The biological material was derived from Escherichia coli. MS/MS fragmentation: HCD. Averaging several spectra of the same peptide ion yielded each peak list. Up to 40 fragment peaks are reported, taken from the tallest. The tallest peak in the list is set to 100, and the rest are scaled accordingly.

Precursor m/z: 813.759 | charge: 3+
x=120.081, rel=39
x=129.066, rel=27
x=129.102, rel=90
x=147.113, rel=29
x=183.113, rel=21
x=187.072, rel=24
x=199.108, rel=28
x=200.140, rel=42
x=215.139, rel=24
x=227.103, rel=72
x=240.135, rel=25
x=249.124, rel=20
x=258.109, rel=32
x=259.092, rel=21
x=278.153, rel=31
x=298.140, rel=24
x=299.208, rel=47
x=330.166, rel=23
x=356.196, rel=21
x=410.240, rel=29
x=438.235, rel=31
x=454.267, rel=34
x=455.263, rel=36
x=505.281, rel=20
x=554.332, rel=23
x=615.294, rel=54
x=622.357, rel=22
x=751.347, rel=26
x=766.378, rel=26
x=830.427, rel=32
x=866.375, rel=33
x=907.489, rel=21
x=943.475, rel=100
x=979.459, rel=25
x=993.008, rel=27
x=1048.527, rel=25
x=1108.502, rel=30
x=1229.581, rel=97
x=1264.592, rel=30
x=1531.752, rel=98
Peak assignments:
y1 147.113
y2 278.153
y4 505.281
y6 751.347
y7 866.375
y8 979.459
y9 1108.502
y11 1264.592
y14 1531.752
y14^2 766.378
y15^2 830.427
y17^2 943.475
y18^2 993.008
b5 455.263
b6 554.332
y1-H2O 129.102
y19-NH3^2 1048.527
b5-NH3 438.235
a3 200.140
int PE-CO 199.108
int PE 227.103
int VPEK 454.267
int PEKPGL 622.357
Likeliest peptide: GGLVQVPEKPGLGVEIDMDQVMK (0.98)
Modifications: none; Elemental formula: C106H179N27O34S2; Calculated mass: 2438.2549 Da; Share of listed intensity explained: 62%; Bond coverage: 12 of 22; Source protein: Glucarate dehydratase (gudD, P0AES2)